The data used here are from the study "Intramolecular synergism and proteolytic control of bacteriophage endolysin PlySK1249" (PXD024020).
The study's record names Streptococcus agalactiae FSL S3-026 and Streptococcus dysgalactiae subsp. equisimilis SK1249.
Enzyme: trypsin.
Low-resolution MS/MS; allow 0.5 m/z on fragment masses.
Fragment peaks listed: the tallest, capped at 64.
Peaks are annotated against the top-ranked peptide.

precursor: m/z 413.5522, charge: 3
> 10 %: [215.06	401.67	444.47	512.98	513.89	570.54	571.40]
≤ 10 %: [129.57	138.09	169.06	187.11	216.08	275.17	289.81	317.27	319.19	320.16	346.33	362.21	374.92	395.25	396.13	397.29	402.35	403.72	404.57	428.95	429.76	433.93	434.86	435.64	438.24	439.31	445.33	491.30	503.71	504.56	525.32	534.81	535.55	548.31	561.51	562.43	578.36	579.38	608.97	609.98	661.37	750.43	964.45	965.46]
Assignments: y2 (275.17), y2^2 (138.09), y5 (578.36), y5^2 (289.81), y6^2 (346.33), y7^2 (439.31), y8^2 (512.98), y9^2 (570.54), b2 (215.06), b8 (964.45), a2 (187.11), y5 M+1 (579.38), b8 M+1 (965.46)
Proposed peptide: VDFWISTDKK - 0.99
Modifications: none
Molecular formula: C58H87N13O17
Explained intensity: 60%
Bond coverage: 6 of 9
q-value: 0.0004
Order not shown by the fragments: S6-D8